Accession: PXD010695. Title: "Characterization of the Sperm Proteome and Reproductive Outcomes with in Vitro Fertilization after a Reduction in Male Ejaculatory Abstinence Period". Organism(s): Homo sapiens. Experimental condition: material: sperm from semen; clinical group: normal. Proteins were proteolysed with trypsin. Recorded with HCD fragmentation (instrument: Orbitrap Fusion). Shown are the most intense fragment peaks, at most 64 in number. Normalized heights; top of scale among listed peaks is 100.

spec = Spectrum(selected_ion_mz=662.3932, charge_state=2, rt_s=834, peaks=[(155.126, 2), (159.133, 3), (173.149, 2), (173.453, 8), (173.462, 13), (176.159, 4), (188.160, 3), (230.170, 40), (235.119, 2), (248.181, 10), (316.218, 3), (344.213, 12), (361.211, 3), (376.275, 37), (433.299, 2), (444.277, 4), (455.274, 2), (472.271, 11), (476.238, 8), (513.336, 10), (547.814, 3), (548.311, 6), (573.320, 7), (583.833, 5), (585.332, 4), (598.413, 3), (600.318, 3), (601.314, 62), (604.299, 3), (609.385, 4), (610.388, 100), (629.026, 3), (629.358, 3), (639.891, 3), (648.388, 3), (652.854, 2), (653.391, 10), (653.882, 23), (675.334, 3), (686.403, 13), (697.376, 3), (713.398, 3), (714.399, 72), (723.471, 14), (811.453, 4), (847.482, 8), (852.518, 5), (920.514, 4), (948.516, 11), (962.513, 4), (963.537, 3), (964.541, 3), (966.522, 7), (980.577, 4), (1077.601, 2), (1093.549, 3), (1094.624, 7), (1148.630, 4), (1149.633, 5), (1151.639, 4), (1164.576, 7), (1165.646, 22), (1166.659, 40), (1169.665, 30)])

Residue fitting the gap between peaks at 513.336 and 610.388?
Subtraction gives 97.052, which matches the residue mass of proline (P) (97.053).

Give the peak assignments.
mz,ion
610.388,y3+
714.399,b4+
601.314,b3+
230.170,intact tag
376.275,y1+
653.882,p-NH3++
723.471,y4+
686.403,a4+
344.213,b1+
472.271,b2+
948.516,b6+
513.336,y2+
653.391,p-H2O++
573.320,a3+
852.518,y5+
920.514,a6+
444.277,a2+
980.577,y6+
811.453,b5+
316.218,a1+
964.541,y6-NH3+ isotope
963.537,y6-NH3+
697.376,b4-NH3+
235.119,PH internal

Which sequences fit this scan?
(tmt)-NQEIPHK(tmt)
Match confidence: 99%

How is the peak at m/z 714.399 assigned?
You are looking at b4+ at m/z 714.399, which corresponds to the first 4 residues (NQEI), charge 1+.

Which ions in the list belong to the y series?
y1, y2, y3, y4, y5 and y6.

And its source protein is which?
Serine/threonine-protein phosphatase 6 catalytic subunit (PPP6C, O00743), residues 182 to 188.

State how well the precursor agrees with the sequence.
Calc. m/z 662.3929, error +0.5 ppm.